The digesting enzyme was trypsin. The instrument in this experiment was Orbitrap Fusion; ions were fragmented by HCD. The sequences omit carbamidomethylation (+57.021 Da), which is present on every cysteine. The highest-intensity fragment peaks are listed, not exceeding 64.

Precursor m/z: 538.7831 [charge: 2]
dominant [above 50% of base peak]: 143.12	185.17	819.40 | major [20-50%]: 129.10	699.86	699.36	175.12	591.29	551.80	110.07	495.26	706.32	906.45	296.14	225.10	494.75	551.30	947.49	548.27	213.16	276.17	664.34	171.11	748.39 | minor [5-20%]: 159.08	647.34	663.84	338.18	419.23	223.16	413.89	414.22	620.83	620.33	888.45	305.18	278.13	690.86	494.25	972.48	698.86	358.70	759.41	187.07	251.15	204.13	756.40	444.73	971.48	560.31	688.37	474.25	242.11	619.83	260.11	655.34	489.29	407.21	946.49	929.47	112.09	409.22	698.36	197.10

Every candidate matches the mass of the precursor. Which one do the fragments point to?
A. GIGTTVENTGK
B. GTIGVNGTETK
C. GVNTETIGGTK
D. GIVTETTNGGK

GIGTTVENTGK, labeled A.

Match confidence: 99%
Peak assignments: 204.13: y2+ | 305.18: y3+ | 419.23: y4+ | 548.27: y5+ | 647.34: y6+ | 748.39: y7+ | 906.45: y9+ | 171.11: b2+ | 129.10: y1-H2O+ | 888.45: y9-H2O+ | 444.73: y9-H2O++ | 143.12: a2+